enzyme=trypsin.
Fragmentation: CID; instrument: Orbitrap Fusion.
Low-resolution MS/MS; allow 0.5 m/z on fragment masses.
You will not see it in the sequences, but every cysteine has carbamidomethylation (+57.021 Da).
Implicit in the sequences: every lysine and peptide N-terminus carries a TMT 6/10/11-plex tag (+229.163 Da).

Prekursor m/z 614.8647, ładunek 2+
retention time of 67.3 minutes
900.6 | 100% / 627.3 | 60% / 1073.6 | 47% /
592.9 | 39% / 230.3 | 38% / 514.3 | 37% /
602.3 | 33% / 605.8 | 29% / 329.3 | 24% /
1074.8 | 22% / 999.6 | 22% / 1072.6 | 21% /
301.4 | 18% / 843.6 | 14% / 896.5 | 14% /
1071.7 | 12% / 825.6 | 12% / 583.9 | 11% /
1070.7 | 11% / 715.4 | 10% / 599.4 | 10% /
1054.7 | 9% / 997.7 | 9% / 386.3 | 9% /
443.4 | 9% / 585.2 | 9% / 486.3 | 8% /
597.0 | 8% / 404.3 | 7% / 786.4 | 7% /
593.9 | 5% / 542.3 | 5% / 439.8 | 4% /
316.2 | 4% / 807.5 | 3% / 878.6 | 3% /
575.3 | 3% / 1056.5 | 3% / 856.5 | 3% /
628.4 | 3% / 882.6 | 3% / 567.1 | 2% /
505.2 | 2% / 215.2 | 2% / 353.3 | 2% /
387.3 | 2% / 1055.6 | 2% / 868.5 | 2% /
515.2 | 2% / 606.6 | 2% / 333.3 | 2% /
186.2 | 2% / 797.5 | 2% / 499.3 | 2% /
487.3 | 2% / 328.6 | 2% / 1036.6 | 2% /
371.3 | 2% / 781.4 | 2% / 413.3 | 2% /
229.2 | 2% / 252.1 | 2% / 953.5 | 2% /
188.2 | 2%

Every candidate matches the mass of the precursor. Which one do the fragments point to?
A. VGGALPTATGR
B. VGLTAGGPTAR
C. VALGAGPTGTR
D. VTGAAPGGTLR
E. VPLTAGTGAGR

VGGALPTATGR, option A. Series b and y, matched ions: 18 for A, 7 for B, 6 for C, 6 for D and 4 for E.

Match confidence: 0.99
Peak annotations: y2-NH3 at 215.2; a1 at 301.4; y3-NH3 at 316.2; b1 at 329.3; y3 at 333.3; b2 at 386.3; y4 at 404.3; b3 at 443.4; a4 at 486.3; y5 at 505.2; b4 at 514.3; b4 iso1 at 515.2; y6-NH3 at 585.2; a5 at 599.4; y6 at 602.3; parent-H2O²⁺ at 605.8; b5 at 627.3; b5 iso1 at 628.4; y7 at 715.4; y8 at 786.4; b7-H2O at 807.5; b7 at 825.6; y9 at 843.6; a8 at 868.5; b8-H2O at 878.6; y10-H2O at 882.6; b8 at 896.5; y10 at 900.6; b9 at 997.7; b10 at 1054.7; b10 iso1 at 1055.6